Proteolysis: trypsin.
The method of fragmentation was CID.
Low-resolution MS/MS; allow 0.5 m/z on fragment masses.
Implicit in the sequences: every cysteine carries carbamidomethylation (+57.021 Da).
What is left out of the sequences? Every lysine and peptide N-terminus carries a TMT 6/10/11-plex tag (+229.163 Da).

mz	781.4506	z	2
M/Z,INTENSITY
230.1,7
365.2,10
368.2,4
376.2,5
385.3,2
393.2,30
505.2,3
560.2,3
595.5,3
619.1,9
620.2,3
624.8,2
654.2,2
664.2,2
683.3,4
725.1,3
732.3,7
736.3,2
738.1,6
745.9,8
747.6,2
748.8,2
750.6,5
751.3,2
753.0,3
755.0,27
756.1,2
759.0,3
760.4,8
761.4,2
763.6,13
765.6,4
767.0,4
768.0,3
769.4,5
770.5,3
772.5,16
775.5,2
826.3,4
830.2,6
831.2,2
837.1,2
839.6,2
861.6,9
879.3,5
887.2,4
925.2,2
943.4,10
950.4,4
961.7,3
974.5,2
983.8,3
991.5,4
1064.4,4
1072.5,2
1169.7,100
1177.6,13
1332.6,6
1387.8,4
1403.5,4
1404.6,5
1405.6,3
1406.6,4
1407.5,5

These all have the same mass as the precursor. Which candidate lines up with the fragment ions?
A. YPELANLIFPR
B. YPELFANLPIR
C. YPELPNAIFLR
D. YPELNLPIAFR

YPELFANLPIR, labeled B. Ion types: b and y; matched: 9 for A, 14 for B, 8 for C and 8 for D.

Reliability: high
Assigned peaks: 365.2 a(1), 368.2 y(3)-NH3, 385.3 y(3), 393.2 b(1), 619.1 b(3), 620.2 b(3)+i, 683.3 y(6), 732.3 b(4), 772.5 precursor-H2O^2, 861.6 b(5)-H2O, 943.4 y(8), 950.4 b(6), 1064.4 b(7), 1072.5 y(9), 1169.7 y(10), 1177.6 b(8), 1387.8 b(10)